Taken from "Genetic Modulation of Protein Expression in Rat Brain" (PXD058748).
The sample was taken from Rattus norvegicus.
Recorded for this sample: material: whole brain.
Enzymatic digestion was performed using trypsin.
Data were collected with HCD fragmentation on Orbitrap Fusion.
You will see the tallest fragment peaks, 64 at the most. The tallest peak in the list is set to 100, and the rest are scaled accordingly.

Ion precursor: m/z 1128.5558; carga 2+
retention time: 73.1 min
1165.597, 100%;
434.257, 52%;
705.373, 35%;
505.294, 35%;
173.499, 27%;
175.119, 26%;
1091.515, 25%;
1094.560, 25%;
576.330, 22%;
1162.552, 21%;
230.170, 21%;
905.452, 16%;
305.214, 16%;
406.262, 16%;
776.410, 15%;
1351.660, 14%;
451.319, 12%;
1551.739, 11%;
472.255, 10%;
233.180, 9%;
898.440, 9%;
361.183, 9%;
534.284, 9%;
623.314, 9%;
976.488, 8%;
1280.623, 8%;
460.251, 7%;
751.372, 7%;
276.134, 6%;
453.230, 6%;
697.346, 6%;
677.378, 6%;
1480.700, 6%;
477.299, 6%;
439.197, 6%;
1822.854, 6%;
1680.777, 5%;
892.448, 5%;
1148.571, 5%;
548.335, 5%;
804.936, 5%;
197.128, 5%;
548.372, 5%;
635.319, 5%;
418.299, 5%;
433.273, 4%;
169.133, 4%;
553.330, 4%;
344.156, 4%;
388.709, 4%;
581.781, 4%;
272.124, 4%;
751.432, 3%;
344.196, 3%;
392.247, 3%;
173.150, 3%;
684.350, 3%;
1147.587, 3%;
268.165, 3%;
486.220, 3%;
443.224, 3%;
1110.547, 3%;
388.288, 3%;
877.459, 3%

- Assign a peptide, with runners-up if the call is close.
  (tmtpro)-EAAEAEADAPVFQYVGER - near certain

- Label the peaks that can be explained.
  1165.597 is y10, 434.257 is b1, 705.373 is b4, 505.294 is b2, 175.119 is y1, 1091.515 is b8, 1094.560 is y9, 576.330 is b3, 1162.552 is b9, 905.452 is b6, 305.214 is tag ion, 406.262 is a1, 776.410 is b5, 1351.660 is y12, 1551.739 is y14, 472.255 is int. PVFQ, 898.440 is y7, 361.183 is y3, 623.314 is y5, 976.488 is b7, 1280.623 is y11, 460.251 is y4, 751.372 is y6, 276.134 is int. FQ, 677.378 is a4, 1480.700 is y13, 477.299 is a2, 439.197 is int. FQY, 1822.854 is y17, 1680.777 is y15, 1148.571 is y10-NH3, 548.335 is a3, 197.128 is int. PV, 635.319 is int. PVFQY, 169.133 is int. PV-CO, 344.156 is y3-NH3, 272.124 is int. AAE, 344.196 is int. PVF, 1147.587 is y10-H2O, 268.165 is int. APV, 443.224 is y4-NH3, 877.459 is a6

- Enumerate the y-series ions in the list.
  y1, y3, y4, y5, y6, y7, y9, y10, y11, y12, y13, y14, y15 and y17.

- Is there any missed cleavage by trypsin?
  Missed cleavages: none.